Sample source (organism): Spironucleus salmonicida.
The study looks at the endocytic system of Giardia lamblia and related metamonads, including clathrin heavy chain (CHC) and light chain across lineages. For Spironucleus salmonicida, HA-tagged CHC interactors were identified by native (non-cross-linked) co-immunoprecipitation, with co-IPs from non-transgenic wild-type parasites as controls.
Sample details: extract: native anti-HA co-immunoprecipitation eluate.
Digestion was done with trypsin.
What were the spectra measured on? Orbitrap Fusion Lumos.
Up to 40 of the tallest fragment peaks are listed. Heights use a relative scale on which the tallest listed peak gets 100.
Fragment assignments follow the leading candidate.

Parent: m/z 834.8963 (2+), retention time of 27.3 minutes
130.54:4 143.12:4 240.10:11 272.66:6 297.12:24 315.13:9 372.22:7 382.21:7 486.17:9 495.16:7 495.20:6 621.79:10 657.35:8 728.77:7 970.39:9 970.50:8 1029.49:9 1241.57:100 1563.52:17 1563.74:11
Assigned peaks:
372.22	y4+
657.35	y7+ +GLD
1029.49	y10+ +GWE
1241.57	y12+ +PD
315.13	b3+ +EQG
240.10	b2-H2O+
297.12	b3-H2O+
Candidates: {"EQGIPDGWEGLDAGPK": 0.90}
Formula: C73H109N19O26
Calculated monoisotopic mass: 1667.7791 Da
Error: -0.6 ppm
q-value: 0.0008
Protein's organism: Spironucleus salmonicida
Precursor neutral mass: 1667.778 Da
Order not fixed by the main ion series: E1-G3, P5-D6, G7-E9, G10-D12, A13-K16